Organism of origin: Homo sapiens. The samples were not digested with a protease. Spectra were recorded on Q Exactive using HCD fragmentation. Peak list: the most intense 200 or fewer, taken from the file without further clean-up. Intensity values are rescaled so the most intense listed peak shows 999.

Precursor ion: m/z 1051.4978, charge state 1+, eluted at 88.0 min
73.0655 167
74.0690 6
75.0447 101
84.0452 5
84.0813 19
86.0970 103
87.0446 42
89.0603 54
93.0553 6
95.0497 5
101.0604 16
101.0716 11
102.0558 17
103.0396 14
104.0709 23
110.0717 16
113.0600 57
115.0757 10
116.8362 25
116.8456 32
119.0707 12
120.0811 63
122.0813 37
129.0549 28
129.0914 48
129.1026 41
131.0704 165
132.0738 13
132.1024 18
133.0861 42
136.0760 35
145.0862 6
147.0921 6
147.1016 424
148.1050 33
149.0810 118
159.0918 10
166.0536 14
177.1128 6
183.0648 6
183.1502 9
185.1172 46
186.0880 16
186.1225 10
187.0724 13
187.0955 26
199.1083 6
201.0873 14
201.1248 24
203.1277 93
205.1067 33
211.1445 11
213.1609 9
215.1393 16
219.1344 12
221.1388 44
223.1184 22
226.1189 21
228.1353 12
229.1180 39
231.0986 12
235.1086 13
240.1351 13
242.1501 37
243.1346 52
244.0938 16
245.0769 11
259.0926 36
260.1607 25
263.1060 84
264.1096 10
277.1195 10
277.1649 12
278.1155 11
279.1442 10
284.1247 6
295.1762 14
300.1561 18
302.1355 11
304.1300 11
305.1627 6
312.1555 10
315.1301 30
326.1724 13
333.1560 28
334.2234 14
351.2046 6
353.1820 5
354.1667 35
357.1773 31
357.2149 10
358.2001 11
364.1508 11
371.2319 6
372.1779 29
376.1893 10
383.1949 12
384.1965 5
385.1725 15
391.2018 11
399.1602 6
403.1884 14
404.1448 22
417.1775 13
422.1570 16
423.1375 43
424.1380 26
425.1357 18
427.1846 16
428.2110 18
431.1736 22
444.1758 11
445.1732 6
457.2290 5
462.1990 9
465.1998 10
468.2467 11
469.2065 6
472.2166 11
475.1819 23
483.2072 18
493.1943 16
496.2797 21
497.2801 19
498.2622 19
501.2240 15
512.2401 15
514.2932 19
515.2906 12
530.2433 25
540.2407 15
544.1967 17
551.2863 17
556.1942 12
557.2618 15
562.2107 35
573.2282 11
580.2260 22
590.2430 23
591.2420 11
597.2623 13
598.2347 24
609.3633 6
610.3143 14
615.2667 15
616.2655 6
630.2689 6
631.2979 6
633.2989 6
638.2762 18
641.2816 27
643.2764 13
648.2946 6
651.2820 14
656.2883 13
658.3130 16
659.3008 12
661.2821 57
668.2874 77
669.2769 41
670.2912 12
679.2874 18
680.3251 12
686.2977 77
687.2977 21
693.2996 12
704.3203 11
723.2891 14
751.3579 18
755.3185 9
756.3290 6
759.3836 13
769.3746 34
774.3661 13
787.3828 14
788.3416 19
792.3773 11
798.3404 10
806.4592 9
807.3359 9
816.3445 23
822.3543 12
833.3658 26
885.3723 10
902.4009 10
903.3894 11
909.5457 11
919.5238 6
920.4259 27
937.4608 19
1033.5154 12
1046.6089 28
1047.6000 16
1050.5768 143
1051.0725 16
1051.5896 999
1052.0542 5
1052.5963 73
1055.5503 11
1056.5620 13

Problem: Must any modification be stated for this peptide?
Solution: No, none.

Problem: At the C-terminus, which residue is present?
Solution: It is leucine or isoleucine (L/I).

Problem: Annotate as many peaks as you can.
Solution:
y1 +L: 132.1024
y2 +S: 219.1344
y5 +NAF: 551.2863
y6 +E: 680.3251
b2 +EE: 259.0926
b3 +L: 372.1779
b4 +E: 501.2240
b5 +N: 615.2667
b6 +A: 686.2977
b7 +F: 833.3658
y2-H2O: 201.1248
b4-H2O: 483.2072
b5-H2O: 597.2623
b5-NH3: 598.2347
b6-H2O: 668.2874
b6-NH3: 669.2769
b7-NH3: 816.3445
b8-H2O: 902.4009
b8-NH3: 903.3894
a1: 102.0558
a2: 231.0986
E-H2O immonium: 84.0452
L/I immonium: 86.0970
F immonium: 120.0811
b5 isotope: 616.2655
b6 isotope: 687.2977

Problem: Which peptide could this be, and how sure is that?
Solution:
  EELENAFSL (confidence 99%)